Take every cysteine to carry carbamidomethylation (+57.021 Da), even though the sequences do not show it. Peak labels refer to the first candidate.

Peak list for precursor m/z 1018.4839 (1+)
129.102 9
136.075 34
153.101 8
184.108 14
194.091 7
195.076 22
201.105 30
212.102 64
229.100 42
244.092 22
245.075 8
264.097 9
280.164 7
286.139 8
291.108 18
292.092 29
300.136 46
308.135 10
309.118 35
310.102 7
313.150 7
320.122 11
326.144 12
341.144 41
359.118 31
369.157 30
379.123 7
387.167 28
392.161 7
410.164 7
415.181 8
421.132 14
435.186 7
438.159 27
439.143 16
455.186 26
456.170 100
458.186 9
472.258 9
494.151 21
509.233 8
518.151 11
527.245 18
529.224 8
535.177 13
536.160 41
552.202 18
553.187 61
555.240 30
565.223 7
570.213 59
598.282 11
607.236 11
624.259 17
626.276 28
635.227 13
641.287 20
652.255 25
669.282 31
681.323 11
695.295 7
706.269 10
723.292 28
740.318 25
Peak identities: b2 +NP (212.102) | b3 +N (326.144) | b4 +E (455.186) | b5 +D (570.213) | b6 +V (669.282) | b7 +A (740.318) | b4-NH3 (438.159) | b5-H2O (552.202) | b5-NH3 (553.187) | b6-NH3 (652.255) | b7-NH3 (723.292) | a2 (184.108) | a6 (641.287) | internal DVA (286.139) | internal PNE (341.144) | internal NED (359.118) | internal EDVA (415.181) | internal PNED (456.170) | internal NEDV (458.186) | internal PNEDV (555.240) | internal PNEDVA (626.276)
Proposed sequence: NPNEDVAIF
Confidence in the match: 99%
Modifications: none
Monoisotopic mass: 1017.4767 Da
Mass error: -0.1 ppm
Backbone bonds with an ion: 6 of 8
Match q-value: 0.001
Measured neutral mass: 1017.477 Da

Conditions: Experimental condition: organism: Homo sapiens infected with Mycobacterium bovis BCG; strain: THP-1; material: macrophage-like cells (PMA-differentiated); treatment: infection with BCG-GFP; extract: HLA class I-bound peptides (W6/32 immunoprecipitation); fraction: pooled even HPLC fractions. The samples were not digested with a protease. Mass spectrometer used: Orbitrap Fusion Lumos.